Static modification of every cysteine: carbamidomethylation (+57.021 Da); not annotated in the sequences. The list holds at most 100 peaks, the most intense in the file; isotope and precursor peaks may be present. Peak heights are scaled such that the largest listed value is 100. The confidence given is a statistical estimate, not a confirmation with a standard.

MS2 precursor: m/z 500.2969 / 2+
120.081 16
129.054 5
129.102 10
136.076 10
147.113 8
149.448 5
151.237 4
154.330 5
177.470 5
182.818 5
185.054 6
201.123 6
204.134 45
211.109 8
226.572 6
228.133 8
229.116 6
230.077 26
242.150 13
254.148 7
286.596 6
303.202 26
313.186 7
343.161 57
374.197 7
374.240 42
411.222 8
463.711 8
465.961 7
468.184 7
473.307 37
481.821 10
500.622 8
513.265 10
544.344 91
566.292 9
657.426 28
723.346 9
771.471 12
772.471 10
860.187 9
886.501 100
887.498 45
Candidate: IN[Deamidated]NIAVAVGK (highly likely, 90%); or INN[Deamidated]IAVAVGK (less likely, 10%)
The peaks do not settle the modification site.
Monoisotopic mass: 998.5760 Da
Mass error: +3.2 ppm
Explained intensity: 77%
Protein's organism: Homo sapiens
Precursor neutral mass: 998.579 Da
Fragment ions (first sequence): 129.102 y(1)-H2O, 147.113 y(1), 201.123 a(2), 204.134 y(2), 211.109 b(2)-H2O, 228.133 int NI, 229.116 b(2), 230.077 int N[Deamidated]N, 242.150 int AVA, 303.202 y(3), 343.161 b(3), 374.240 y(4), 473.307 y(5), 544.344 y(6), 657.426 y(7), 771.471 y(8), 772.471 y(8) isotope, 886.501 y(9), 887.498 y(9) isotope

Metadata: Origin (species): Homo sapiens. Proteins were cut into peptides with trypsin. The fragmentation method was HCD.